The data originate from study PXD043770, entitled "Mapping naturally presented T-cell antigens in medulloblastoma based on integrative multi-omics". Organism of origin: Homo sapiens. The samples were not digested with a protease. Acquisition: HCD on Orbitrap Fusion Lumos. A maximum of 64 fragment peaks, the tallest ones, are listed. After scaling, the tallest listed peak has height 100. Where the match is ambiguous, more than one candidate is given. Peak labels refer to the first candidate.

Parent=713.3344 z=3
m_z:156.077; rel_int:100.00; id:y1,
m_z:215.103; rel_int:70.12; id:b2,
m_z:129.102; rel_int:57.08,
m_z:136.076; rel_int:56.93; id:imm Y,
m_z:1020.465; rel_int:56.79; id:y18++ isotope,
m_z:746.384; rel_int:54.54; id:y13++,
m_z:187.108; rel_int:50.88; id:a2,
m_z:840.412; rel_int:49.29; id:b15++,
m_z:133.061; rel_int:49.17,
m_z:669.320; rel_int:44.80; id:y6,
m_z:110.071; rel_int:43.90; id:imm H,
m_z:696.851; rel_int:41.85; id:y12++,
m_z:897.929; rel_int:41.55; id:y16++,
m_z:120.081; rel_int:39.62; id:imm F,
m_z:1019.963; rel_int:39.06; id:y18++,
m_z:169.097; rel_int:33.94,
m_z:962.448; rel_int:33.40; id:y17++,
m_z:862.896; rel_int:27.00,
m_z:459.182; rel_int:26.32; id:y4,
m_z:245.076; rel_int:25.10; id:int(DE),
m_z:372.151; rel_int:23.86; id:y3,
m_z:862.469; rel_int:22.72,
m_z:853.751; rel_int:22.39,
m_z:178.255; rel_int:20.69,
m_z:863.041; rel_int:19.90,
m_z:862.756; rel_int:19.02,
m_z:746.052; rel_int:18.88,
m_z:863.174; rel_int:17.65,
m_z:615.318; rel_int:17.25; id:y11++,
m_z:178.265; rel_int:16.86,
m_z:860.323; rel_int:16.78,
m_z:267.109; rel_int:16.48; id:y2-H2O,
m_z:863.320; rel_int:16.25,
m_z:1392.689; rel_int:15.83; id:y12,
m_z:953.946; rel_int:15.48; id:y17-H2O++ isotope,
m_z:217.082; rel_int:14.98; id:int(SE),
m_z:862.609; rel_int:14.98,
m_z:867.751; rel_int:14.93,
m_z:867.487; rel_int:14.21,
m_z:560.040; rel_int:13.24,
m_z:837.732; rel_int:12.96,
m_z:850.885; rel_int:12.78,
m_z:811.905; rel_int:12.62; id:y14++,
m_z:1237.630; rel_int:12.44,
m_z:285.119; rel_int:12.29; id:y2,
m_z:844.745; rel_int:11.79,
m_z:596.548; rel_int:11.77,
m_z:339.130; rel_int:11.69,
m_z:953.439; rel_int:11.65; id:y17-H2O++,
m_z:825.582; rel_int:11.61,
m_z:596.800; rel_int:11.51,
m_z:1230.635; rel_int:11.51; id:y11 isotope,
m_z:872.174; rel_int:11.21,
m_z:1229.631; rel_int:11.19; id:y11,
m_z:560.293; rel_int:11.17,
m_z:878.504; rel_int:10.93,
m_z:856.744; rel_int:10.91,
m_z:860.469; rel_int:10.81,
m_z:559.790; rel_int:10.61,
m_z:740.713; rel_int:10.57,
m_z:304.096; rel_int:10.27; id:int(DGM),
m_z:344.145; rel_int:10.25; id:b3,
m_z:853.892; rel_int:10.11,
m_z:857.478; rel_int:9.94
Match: VDEDGMVYAVRSFPLSSEH, probability 0.99
PTMs: none | Theoretical neutral mass: 2136.9786 Da | Bonds covered: 12 of 18 | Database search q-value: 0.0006 | Protein match: Cadherin-2 (CDH2, P19022) | Protein positions: 81-99 | Taxon: Homo sapiens | Residues the ladder does not order: D4-G5, A9-F13, P14-L15